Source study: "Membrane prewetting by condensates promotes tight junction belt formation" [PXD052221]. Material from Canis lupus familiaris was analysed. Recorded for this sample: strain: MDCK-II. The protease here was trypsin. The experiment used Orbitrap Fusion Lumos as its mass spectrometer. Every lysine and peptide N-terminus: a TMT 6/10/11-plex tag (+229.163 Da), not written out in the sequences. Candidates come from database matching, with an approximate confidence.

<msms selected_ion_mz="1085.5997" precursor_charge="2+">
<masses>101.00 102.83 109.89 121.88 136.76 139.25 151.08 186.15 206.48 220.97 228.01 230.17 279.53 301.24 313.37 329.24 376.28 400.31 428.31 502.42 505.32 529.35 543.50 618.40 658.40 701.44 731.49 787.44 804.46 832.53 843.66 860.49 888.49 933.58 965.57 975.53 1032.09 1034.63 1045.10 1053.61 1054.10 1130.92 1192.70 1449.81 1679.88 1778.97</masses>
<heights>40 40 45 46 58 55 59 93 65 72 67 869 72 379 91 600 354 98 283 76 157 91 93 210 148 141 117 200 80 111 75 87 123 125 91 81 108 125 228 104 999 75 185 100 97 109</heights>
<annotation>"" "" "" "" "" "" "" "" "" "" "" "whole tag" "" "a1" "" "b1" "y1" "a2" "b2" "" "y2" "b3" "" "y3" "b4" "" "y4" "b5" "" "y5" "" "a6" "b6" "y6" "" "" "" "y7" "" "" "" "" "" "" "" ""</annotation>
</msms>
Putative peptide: VVTEETM(ox)TTTTIIEK 99%
Mods: oxidation on M7 | Monoisotopic mass: 2169.1856 Da | Precursor error: -0.3 ppm | Explained intensity: 54% | Bond coverage: 13 of 14